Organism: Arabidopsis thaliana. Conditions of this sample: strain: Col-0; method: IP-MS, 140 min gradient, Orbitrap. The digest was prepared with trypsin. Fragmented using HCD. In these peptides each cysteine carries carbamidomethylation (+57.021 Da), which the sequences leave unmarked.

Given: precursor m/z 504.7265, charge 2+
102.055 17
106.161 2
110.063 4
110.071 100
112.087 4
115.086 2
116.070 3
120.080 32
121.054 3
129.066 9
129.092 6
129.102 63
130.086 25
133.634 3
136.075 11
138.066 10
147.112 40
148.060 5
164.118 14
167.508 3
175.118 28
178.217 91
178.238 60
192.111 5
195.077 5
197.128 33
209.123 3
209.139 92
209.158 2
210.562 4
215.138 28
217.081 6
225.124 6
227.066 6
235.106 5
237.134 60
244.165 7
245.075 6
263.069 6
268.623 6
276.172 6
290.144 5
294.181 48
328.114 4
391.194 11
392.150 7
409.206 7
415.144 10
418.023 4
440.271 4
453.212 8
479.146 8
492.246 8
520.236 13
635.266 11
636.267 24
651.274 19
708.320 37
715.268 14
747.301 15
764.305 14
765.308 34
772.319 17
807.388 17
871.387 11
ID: HVSEM(ox)DFK
Estimated probability: 0.99
Calculated mass: 1007.4382 Da; Error: +0.2 ppm; Intensity explained: 55%; Observed mass: 1007.438 Da
Annotation: 147.11 (y1+) | 294.18 (y2+) | 409.21 (y3+) | 772.32 (y6+) | 871.39 (y7+) | 237.13 (b2+) | 453.21 (b4+) | 715.27 (b6+) | 129.10 (y1-H2O+) | 130.09 (y1-NH3+) | 276.17 (y2-H2O+) | 391.19 (y3-H2O+) | 492.25 (y4-CH4SO+) | 708.32 (y6-CH4SO+) | 807.39 (y7-CH4SO+) | 651.27 (b6-CH4SO+) | 209.14 (a2+) | 479.15 (int. SEM(ox)D) | 102.06 (Imm-E) | 110.07 (Imm-H) | 120.08 (Imm-F)